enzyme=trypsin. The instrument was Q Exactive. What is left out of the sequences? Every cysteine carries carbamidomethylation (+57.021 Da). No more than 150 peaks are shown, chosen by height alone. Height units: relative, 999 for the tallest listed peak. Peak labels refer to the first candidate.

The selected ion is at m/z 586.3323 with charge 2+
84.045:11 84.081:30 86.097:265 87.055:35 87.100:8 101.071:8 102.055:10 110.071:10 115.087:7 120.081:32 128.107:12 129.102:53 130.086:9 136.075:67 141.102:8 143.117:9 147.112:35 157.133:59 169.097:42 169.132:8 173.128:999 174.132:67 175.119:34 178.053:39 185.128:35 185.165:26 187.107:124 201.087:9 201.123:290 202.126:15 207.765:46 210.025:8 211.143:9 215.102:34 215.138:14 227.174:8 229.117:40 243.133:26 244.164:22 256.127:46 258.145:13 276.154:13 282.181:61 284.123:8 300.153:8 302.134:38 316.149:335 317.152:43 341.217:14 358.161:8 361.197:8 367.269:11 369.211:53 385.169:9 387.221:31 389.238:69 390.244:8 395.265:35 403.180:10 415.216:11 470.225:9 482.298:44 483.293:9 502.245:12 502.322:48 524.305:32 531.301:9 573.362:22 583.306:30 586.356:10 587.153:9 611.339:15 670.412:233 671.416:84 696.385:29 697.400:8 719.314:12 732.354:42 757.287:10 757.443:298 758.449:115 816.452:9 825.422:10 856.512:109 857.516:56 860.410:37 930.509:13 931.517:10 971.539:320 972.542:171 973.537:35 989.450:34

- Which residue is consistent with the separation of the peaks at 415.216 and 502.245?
  Gap 87.029: serine (S), residue mass 87.032.

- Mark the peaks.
  - y1+, 147.112
- y2+, 276.154
- y3+, 389.238
- y4+, 502.322
- y5+, 573.362
- y6+, 670.412
- y7+, 757.443
- y8+, 856.512
- y9+, 971.539
- b2+, 201.123
- b3+, 316.149
- b4+, 415.216
- b5+, 502.245
- y1-H2O+, 129.102
- y1-NH3+, 130.086
- y2-H2O+, 258.145
- a2+, 173.128
- a4+, 387.221
- PA-CO internal, 141.102
- AL-CO internal, 157.133
- PA internal, 169.097
- AL internal, 185.128
- VS internal, 187.107
- DV internal, 215.102
- LE-CO internal, 215.138
- LL internal, 227.174
- LD internal, 229.117
- LE internal, 243.133
- SPA internal, 256.127
- PAL internal, 282.181
- DVS-H2O internal, 284.123
- DVS internal, 302.134
- SPAL internal, 369.211
- PALL internal, 395.265
- PALLE internal, 524.305
- imm(E-H2O), 84.045
- imm(K-NH3), 84.081
- imm(L/I), 86.097
- imm(E), 102.055
- imm(L/I) isotope, 87.100
- a2+ isotope, 174.132
- b2+ isotope, 202.126
- b3+ isotope, 317.152
- y3+ isotope, 390.244
- y6+ isotope, 671.416
- y7+ isotope, 758.449
- y8+ isotope, 857.516
- y9+ isotope, 972.542
- y9+ 2nd isotope, 973.537

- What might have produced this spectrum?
  SLDVSPALLEK
ID confidence: very high, 99%

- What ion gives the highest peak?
  m/z: 173.128 | Ion: a2+ | Description: the first 2 residues (SL), charge 1+, minus CO